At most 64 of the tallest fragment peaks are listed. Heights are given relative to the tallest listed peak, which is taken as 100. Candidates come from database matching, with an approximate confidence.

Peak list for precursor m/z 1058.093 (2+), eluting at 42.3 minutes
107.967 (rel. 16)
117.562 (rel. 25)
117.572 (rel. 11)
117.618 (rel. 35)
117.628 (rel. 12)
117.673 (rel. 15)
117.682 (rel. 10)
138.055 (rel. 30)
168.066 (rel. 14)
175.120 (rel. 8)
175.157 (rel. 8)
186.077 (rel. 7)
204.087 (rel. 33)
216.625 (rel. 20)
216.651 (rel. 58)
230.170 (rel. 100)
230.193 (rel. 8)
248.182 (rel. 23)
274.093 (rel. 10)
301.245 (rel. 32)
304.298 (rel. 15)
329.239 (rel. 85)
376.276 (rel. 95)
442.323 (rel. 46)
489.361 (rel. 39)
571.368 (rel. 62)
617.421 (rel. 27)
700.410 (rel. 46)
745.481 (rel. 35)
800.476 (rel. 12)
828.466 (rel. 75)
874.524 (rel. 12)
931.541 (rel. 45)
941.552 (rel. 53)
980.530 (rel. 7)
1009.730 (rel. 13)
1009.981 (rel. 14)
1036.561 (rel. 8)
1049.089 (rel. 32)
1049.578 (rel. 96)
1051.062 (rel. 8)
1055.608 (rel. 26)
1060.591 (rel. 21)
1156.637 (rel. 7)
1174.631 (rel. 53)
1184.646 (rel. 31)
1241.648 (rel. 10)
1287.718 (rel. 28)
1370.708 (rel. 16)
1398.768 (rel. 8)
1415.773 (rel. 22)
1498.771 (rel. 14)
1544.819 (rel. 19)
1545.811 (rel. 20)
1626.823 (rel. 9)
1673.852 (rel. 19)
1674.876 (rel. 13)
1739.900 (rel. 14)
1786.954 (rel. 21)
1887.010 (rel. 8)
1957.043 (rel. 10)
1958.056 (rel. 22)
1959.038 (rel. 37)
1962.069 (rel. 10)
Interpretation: [TMT6plex]-VLEEQINEGEQQLK[TMT6plex] (0.99)
Modifications: a TMT 6/10/11-plex tag on the N-terminus and a TMT 6/10/11-plex tag on K14
Formula: C86[13C]8H157N21[15N]2O31
Calculated mass: 2114.1625 Da
Share of listed intensity explained: 71%
Cleavages seen: 13 of 13
Measured neutral mass: 2114.171 Da
Order taken from the database: none
Interpreted peaks: {"376.276": "y(1)", "489.361": "y(2)", "617.421": "y(3)", "745.481": "y(4)", "874.524": "y(5)", "931.541": "y(6)", "1060.591": "y(7)", "1174.631": "y(8)", "1287.718": "y(9)", "1415.773": "y(10)", "1544.819": "y(11)", "1673.852": "y(12)", "1786.954": "y(13)", "329.239": "b(1)", "442.323": "b(2)", "571.368": "b(3)", "700.410": "b(4)", "828.466": "b(5)", "941.552": "b(6)", "1055.608": "b(7)", "1184.646": "b(8)", "1241.648": "b(9)", "1370.708": "b(10)", "1498.771": "b(11)", "1626.823": "b(12)", "1739.900": "b(13)", "1156.637": "y(8)-H2O", "1398.768": "y(10)-NH3", "301.245": "a(1)", "800.476": "a(5)", "1049.089": "precursor-H2O²⁺", "1049.578": "precursor-NH3²⁺", "230.170": "intact tag", "1545.811": "y(11) M+1"}

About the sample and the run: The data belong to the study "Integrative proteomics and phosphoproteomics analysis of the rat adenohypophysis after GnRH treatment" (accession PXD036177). Taxonomy: Rattus norvegicus. Conditions of this sample: material: adenohypophysis; multiplexed conditions: negative control and GnRH (gonadorelin) treated. The digest was prepared with trypsin. Tandem mass spectra were obtained on Q Exactive HF by means of HCD fragmentation.